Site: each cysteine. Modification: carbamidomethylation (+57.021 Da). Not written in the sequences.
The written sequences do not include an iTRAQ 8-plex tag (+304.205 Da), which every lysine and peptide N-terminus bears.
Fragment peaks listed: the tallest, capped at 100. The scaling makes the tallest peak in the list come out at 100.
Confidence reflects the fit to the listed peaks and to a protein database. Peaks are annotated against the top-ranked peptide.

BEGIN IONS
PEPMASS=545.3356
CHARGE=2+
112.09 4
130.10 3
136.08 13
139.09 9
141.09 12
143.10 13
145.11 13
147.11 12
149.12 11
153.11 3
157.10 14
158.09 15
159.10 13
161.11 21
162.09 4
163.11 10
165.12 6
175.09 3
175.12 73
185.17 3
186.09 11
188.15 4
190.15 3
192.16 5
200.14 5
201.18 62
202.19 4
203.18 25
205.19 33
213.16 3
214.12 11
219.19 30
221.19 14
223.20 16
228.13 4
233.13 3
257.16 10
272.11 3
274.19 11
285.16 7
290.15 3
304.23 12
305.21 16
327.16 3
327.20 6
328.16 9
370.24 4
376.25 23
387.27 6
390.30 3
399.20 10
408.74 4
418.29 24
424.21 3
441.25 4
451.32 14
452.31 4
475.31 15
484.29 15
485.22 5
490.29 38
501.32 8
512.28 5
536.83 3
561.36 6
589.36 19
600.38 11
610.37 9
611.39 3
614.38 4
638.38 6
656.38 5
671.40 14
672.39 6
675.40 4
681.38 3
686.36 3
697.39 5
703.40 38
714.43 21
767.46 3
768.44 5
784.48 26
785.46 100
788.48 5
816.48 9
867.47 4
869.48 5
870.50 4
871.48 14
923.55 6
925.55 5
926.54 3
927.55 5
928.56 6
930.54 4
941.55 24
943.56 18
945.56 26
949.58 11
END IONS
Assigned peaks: 175.12 y1 | 274.19 y2 | 387.27 y3 | 501.32 y4 | 600.38 y5 | 714.43 y6 | 376.25 b1 | 490.29 b2 | 589.36 b3 | 703.40 b4 | 816.48 b5 | 158.09 y1-NH3 | 257.16 y2-NH3 | 370.24 y3-NH3 | 484.29 y4-NH3 | 697.39 y6-NH3 | 686.36 b4-NH3 | 561.36 a3 | 536.83 precursor-NH3++ | 327.20 int. VNL | 328.16 int. NVN | 441.25 int. NVNL | 112.09 immonium R-NH3
Proposed sequence: ANVNLVR (98%)
Mods: only the fixed ones | Monoisotopic mass: 1088.6609 Da | Explained intensity: 29% | Bonds covered: 6 of 6 | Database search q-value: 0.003 | Protein: Uncharacterized protein (PTTT1_LOCUS52371, A0A8J9X8J5) | Position in protein: 52-58 | Taxon: Phaeodactylum tricornutum | Order not shown by the fragments: none

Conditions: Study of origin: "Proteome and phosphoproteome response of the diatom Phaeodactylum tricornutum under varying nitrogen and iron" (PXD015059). Derived from Phaeodactylum tricornutum. Experimental condition: material: cells. Proteolytic enzyme: trypsin. Instrument used: LTQ Orbitrap Velos.